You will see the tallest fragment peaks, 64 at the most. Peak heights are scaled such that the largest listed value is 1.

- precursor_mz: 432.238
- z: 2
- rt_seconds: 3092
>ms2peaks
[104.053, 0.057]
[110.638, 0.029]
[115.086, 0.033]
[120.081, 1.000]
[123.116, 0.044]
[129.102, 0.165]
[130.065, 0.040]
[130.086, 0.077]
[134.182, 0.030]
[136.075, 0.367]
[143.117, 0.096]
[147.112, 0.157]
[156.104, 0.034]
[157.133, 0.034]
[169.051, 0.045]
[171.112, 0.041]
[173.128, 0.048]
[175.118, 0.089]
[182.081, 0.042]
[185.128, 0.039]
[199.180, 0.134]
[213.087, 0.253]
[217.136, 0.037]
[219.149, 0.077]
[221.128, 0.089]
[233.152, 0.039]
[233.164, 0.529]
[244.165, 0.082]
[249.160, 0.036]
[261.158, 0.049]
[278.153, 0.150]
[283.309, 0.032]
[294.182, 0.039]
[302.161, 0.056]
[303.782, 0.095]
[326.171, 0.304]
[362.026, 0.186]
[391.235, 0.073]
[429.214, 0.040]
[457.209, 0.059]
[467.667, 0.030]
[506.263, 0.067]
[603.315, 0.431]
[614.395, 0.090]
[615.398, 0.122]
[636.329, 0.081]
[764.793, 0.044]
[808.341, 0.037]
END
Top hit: FLPDIMK
Certainty: 0.98
Not ruled out: nothing close
PTMs: none
Calculated mass: 862.4623 Da
Matched intensity: 60%
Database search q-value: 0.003
Protein: Importin-4-like isoform X1 (LOC116296419, A0A6P8I6G0)
Explained peaks: 104.053 (immonium M); 120.081 (immonium F); 129.102 (y1-H2O); 130.086 (y1-NH3); 147.112 (y1); 213.087 (int(PD)); 233.164 (a2); 261.158 (b2); 278.153 (y2); 302.161 (y5++); 326.171 (int(LPD)); 391.235 (y3); 457.209 (int(PDIM)); 506.263 (y4); 603.315 (y5)

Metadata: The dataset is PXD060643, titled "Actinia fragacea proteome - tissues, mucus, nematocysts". Source organism: Actinia fragacea. Sample conditions: material: nematocysts; extract: SDT buffer protein extract, trypsin digest. Proteins were proteolysed with trypsin. MS/MS acquired on Q Exactive HF.